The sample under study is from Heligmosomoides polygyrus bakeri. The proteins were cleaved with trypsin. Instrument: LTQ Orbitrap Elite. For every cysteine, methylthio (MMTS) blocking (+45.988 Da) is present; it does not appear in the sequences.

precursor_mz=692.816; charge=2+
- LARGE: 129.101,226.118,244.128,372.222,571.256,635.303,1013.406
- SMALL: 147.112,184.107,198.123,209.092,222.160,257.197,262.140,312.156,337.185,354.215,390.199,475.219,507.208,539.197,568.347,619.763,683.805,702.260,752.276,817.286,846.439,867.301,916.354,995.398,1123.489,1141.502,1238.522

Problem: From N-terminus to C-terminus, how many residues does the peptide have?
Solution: Residue count: 11.

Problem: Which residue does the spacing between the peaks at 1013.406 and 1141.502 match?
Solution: The gap is 128.096, which matches lysine (K), residue mass 128.095.

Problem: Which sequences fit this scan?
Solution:
1) DKKPVDYCQDK - 0.99

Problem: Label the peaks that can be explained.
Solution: 147.112 = y1 +K, 262.140 = y2 +D, 390.199 = y3 +Q, 539.197 = y4 +C, 702.260 = y5 +Y, 817.286 = y6 +D, 916.354 = y7 +V, 1013.406 = y8 +P, 507.208 = y8++, 1141.502 = y9 +K, 571.256 = y9++, 635.303 = y10++ +K, 244.128 = b2 +DK, 372.222 = b3 +K, 568.347 = b5 +PV, 846.439 = b7 +DY, 1123.489 = b9 +CQ, 1238.522 = b10 +D, 619.763 = b10++, 129.101 = y1-H2O, 995.398 = y8-H2O, 226.118 = b2-H2O, 354.215 = b3-H2O, 683.805 = prec-H2O++, 257.197 = int KK, 312.156 = int PVD, 475.219 = int PVDY, 752.276 = int PVDYCQ

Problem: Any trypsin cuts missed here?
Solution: Number missed: 1, directly after K2.

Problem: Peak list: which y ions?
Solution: y1, y2, y3, y4, y5, y6, y7, y8, y9 and y10.